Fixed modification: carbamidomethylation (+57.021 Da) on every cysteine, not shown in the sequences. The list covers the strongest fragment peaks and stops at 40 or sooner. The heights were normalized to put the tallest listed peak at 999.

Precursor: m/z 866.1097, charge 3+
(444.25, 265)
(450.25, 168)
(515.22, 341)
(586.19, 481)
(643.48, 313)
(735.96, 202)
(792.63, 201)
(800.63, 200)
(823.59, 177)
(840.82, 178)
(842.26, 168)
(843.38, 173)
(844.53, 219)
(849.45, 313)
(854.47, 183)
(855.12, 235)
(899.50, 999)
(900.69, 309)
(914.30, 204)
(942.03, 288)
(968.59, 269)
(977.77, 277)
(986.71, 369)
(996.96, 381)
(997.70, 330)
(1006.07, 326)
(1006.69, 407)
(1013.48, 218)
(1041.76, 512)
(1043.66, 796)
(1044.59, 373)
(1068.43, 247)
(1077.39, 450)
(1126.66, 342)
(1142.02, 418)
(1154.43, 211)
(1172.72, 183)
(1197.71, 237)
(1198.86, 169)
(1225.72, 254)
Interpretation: [Carbamyl]-ASLEAAGAEAVLANLEGSPEEIAAAAK (prob. 90%)
Precursor mass error: +1.7 ppm
Intensity explained: 78%
Bonds covered: 16 of 26
From protein: Uncharacterized sugar epimerase YhfK (yhfK, O07609)
Peak labels:
mz,ion
444.25,b4
450.25,y9^2+
515.22,b5
586.19,b6
643.48,y13^2+ or b7
735.96,y15^2+
792.63,y16^2+
842.26,y17^2+
843.38,b9
849.45,b18^2+
899.50,y9
900.69,y9 iso1
914.30,b10
942.03,y19^2+
968.59,y10-H2O or y20-H2O^2+
977.77,y20^2+
986.71,y10
1006.07,y21^2+
1013.48,b11
1041.76,y22^2+
1043.66,y11
1044.59,y11 iso1
1077.39,y23^2+
1126.66,b12
1142.02,y24^2+
1172.72,y12
1197.71,b13
1198.86,b13 iso1
1225.72,b26^2+

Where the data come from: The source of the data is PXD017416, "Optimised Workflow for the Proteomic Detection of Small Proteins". This sample is of Bacillus subtilis subsp. subtilis str. 168 origin. The peptides result from digestion with trypsin. Fragmentation = CID. Fragment m/z values are accurate only to about 0.5.